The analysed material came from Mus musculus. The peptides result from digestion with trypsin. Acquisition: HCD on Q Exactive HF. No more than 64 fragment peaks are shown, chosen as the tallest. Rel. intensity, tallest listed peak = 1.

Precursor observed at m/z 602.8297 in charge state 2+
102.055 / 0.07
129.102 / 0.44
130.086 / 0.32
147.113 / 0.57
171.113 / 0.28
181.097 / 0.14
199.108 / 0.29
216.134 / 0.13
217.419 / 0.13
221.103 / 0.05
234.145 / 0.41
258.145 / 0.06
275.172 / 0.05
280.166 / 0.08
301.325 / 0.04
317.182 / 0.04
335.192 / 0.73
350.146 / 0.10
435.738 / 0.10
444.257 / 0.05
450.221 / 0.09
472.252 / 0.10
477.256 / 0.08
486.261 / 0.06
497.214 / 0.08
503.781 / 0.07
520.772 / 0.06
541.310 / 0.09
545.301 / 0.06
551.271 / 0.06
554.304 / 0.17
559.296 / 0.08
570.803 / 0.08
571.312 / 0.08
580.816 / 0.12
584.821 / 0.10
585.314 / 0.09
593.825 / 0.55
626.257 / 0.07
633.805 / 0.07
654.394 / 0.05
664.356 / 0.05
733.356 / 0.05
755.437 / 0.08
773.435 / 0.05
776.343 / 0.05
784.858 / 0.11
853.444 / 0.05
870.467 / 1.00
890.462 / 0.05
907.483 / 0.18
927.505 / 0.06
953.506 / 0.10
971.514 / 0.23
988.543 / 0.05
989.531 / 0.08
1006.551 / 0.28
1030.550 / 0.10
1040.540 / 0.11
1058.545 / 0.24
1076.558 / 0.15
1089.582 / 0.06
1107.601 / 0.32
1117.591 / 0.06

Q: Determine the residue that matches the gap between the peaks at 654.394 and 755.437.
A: The peaks are 101.043 apart, matching threonine (T) with residue mass 101.048.

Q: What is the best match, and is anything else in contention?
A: PTVSRLTDTSK (prob. 99%)

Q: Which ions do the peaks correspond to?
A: 129.10 y1-H2O | 130.09 y1-NH3 | 147.11 y1 | 171.11 a2 | 181.10 b2-H2O | 199.11 b2 | 216.13 y2-H2O | 234.15 y2 | 280.17 b3-H2O | 317.18 y3-H2O | 335.19 y3 | 435.74 b8++ | 444.26 internal TVSR | 450.22 y4 | 477.26 b9-H2O++ | 486.26 b9++ | 503.78 y9++ | 520.77 b10-H2O++ | 541.31 b5 | 545.30 y10-H2O++ | 551.27 y5 | 554.30 y10++ | 593.83 parent-H2O++ | 654.39 b6 | 664.36 y6 | 755.44 b7 | 853.44 b8-NH3 | 870.47 b8 | 890.46 y8-NH3 | 907.48 y8 | 953.51 b9-H2O | 971.51 b9 | 988.54 y9-H2O | 989.53 y9-NH3 | 1006.55 y9 | 1030.55 a10 | 1040.54 b10-H2O | 1058.55 b10 | 1089.58 y10-H2O | 1107.60 y10